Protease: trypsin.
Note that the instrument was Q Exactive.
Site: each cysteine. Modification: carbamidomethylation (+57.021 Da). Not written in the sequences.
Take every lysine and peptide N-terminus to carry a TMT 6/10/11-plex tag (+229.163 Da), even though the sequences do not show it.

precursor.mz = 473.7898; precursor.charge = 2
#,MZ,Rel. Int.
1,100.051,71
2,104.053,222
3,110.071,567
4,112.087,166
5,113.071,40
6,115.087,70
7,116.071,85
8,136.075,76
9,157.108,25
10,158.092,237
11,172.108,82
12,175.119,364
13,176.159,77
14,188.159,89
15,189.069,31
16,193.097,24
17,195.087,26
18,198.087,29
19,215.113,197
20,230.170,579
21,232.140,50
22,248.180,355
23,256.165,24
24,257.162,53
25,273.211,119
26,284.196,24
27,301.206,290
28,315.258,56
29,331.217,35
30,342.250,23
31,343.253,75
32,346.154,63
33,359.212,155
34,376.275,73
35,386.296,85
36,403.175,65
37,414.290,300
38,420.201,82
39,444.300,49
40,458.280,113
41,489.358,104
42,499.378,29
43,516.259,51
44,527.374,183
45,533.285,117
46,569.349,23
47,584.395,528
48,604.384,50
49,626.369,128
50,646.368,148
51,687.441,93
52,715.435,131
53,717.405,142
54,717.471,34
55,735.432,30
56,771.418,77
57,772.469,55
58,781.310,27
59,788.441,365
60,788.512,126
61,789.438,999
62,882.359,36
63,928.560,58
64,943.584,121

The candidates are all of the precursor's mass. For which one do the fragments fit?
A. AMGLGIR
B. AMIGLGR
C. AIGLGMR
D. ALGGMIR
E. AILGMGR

Pick E, AILGMGR.

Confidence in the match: confident
Assigned peaks: imm. M at 104.053, imm. R-NH3 at 112.087, y1-H2O at 157.108, y1-NH3 at 158.092, y1 at 175.119, y2-NH3 at 215.113, whole tag at 230.170, y2 at 232.140, a1 at 273.211, internal ILG at 284.196, b1 at 301.206, y3-NH3 at 346.154, a2 at 386.296, y4-NH3 at 403.175, b2 at 414.290, y4 at 420.201, a3 at 499.378, y5-NH3 at 516.259, b3 at 527.374, y5 at 533.285, b4 at 584.395, y6 at 646.368, a5 at 687.441, b5 at 715.435